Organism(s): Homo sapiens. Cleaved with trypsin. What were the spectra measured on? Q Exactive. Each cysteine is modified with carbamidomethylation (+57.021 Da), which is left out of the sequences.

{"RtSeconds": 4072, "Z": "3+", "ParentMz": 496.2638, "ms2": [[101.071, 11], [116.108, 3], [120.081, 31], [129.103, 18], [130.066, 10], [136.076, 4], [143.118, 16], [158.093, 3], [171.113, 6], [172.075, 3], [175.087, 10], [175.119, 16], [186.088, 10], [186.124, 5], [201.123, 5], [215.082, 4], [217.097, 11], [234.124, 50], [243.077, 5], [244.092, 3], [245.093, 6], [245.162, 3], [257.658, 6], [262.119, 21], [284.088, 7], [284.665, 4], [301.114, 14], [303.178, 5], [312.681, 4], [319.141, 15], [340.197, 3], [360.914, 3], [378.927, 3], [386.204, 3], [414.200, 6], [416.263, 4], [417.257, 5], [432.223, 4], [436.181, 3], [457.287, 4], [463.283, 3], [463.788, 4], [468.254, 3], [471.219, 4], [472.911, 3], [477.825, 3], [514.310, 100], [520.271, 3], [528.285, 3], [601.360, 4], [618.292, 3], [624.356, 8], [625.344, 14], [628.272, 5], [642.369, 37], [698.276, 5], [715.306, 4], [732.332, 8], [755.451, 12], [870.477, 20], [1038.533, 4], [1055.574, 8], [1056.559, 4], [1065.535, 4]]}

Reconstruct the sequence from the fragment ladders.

The precursor at m/z 496.2638 with charge 3+ has a neutral mass of 1485.770 Da.

Series: y; read from: C-terminus; start: water plus a proton (19.018):
y1 175.119: +156.101 = R
y(n) 417.257: +242.138 = maybe E + L/I, or K + N; order not shown
y(n) 514.310: +97.053 = P
y(n) 642.369: +128.059 = Q
y(n) 755.451: +113.082 = L/I
y(n) 870.477: +115.026 = D
y(n) 1055.574: +185.097 = maybe A + N, or G + K, or G + Q; order not shown
Difference between MH+ and the last y ion: 431.20 = an unresolved gap

In the b series, reading runs from the N-terminus and begins at a proton (1.007):
b2 262.119: +261.112 = maybe F + N; order not shown
b3 319.141: +57.022 = G
b4 432.223: +113.082 = L/I
b(n) 732.332: +300.109 = maybe H + Y, or N + W; order not shown

From these steps alone: <261.112>GL<185.097>DLQP<242.138>R. Each L may be isoleucine.

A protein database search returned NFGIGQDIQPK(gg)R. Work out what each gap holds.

- NF: calculated 261.111, observed 261.112
- GQ: calculated 185.080, observed 185.097
- K(gg): calculated 242.138, observed 242.138
The whole peptide comes to 1485.769 Da, against 1485.770 measured.

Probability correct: 99%
Assignments: 175.119 y1, 417.257 y2, 514.310 y3, 257.658 y3^2, 642.369 y4, 755.451 y5, 870.477 y6, 1055.574 y8, 528.285 y8^2, 262.119 b2, 319.141 b3, 432.223 b4, 732.332 b7, 158.093 y1-NH3, 624.356 y4-H2O, 625.344 y4-NH3, 1038.533 y8-NH3, 245.093 b2-NH3, 715.306 b7-NH3, 234.124 a2, 143.118 GI-CO internal, 171.113 GI internal, 186.088 GQ internal, 244.092 QD internal, 301.114 GQD internal, 340.197 PK(gg) internal, 414.200 IGQD internal, 468.254 QPK(gg) internal, 101.071 Imm-Q, 120.081 Imm-F